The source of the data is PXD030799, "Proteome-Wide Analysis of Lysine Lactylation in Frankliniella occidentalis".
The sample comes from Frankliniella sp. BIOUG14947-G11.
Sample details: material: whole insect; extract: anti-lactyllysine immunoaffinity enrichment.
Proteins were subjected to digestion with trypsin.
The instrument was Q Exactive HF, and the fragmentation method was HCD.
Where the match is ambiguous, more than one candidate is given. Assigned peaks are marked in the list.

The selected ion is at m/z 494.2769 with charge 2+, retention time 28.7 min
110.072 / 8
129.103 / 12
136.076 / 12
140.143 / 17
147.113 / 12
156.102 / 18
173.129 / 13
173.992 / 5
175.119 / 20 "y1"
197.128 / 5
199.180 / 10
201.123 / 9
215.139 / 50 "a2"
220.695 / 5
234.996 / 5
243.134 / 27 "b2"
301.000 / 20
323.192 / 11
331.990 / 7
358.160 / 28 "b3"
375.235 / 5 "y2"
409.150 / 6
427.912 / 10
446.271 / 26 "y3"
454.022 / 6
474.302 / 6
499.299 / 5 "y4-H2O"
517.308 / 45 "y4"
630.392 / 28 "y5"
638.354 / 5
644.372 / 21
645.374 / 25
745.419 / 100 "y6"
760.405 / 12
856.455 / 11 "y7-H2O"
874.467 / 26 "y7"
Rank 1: LEDLAAK[Lactyl]R 90%
Modified residues: lactylation on K7 | Elemental formula: C42H74N12O15 | Intensity explained: 59% | Neutral mass: 986.539 Da | Stretches of unproven order: none